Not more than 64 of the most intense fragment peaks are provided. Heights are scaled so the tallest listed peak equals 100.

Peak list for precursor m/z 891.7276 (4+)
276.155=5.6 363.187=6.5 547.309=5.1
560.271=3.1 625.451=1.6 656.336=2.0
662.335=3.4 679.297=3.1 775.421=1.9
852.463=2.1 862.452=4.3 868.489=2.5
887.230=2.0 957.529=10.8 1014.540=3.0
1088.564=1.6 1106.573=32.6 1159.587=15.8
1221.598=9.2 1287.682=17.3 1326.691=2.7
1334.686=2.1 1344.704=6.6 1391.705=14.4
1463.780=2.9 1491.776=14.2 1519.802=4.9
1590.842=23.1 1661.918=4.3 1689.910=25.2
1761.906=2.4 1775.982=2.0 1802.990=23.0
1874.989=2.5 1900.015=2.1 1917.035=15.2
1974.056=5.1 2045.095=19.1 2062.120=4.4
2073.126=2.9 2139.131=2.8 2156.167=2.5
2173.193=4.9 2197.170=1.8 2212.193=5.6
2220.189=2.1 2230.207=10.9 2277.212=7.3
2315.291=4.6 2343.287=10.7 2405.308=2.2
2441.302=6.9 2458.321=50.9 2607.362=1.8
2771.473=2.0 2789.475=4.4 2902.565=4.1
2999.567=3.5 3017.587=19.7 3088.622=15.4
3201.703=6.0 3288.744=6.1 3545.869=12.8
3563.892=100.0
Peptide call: LKRKVC(+57.02)GDSDKGFVVINQKGIDPFSLDALSKE (almost certain)
Elemental formula: C157H259N43O49S
Monoisotopic mass: 3562.8818 Da
Mass error: -0.1 ppm
Share of listed intensity explained: 95%
Bonds covered: 23 of 31
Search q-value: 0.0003
Source protein: T-complex protein 1 subunit zeta (CCT6A, P40227)
Protein's organism: Homo sapiens
Explained peaks: 3563.892 is p, 2458.321 is b22, 1106.573 is y10, 1689.910 is b15, 1590.842 is b14, 1802.990 is b16, 3017.587 is b27, 2045.095 is b18, 1287.682 is b11, 1159.587 is b10, 3088.622 is b28, 1917.035 is b17, 1391.705 is y13, 1491.776 is b13, 2230.207 is b20, 957.529 is b8, 2343.287 is b21, 1221.598 is y11, 2277.212 is y21, 2441.302 is b22-NH3, 1344.704 is b12, 363.187 is y3, 3288.744 is b30, 3201.703 is b29, 2212.193 is b20-H2O, 276.155 is y2, 547.309 is y5, 1974.056 is y18, 2173.193 is b19, 1519.802 is y14, 2315.291 is a21, 2789.475 is b25, 1661.918 is a15, 862.452 is y8, 2902.565 is b26, 2999.567 is b27-H2O, 662.335 is y6, 560.271 is internal PFSLD, 1014.540 is b18-NH3++, 1463.780 is a13, 2073.126 is y19, 1326.691 is b12-H2O, 1874.989 is y17, 2156.167 is b19-NH3, 1761.906 is y16, 2405.308 is y22, 1334.686 is y12, 1900.015 is b17-NH3, 852.463 is b23+++, 2220.189 is y20, 2771.473 is b25-H2O, 887.230 is p-H2O++++, 775.421 is y7, 2607.362 is y24, 1088.564 is y10-H2O, 625.451 is b5

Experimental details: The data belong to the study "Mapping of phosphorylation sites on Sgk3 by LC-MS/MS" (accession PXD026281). Species sampled: Homo sapiens. Sample details: strain: HEK 293T cells (expression host); material: purified recombinant Sgk3 protein; extract: GluC digest. Digestion: Glu-C. Instrument | Q Exactive. The peak lists were processed by MaxQuant, which moves fragments of known charge to their 1+ m/z.